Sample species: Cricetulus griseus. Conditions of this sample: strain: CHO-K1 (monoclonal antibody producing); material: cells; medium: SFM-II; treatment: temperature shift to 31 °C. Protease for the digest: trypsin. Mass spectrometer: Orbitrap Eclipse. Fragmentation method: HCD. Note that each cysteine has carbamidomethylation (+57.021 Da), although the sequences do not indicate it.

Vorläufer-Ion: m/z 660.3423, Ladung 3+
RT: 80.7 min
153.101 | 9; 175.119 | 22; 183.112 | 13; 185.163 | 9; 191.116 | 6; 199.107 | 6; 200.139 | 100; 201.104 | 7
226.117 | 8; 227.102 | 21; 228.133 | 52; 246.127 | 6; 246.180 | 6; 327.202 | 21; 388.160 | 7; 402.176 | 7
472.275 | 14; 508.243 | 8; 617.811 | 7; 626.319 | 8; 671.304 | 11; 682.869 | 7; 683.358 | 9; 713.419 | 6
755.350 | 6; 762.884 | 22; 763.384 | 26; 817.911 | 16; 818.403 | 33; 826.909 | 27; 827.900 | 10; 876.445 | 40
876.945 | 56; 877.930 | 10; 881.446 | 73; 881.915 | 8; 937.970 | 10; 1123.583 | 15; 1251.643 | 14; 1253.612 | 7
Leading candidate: NLVQCIQNKPLYFADR [99%]
Chemical formula: C88H139N25O25S
Theoretical neutral mass: 1978.0095 Da
Error: -2.2 ppm
Backbone bonds with an ion: 10 of 15
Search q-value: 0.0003
Source protein: Annexin (Anxa2, A0A8C2QG32)
Residues: 258-273
Stretches of unproven order: N1-L2, N8-K9, P10-L11, F13-D15
Fragment assignments:
ion	m/z
y1 +R	175.119
y4 +FAD	508.243
y5 +Y	671.304
y7 +PL	881.446
y9 +NK	1123.583
y10 +Q	1251.643
y10++	626.319
y11++ +I	682.869
y12++ +C	762.884
y13++ +Q	826.909
y14++ +V	876.445
b2 +NL	228.133
b3 +V	327.202
y10-NH3++	617.811
y13-H2O++	817.911
y13-NH3++	818.403
a2	200.139
QCI internal	402.176
y12++ isotope	763.384
y14++ isotope	876.945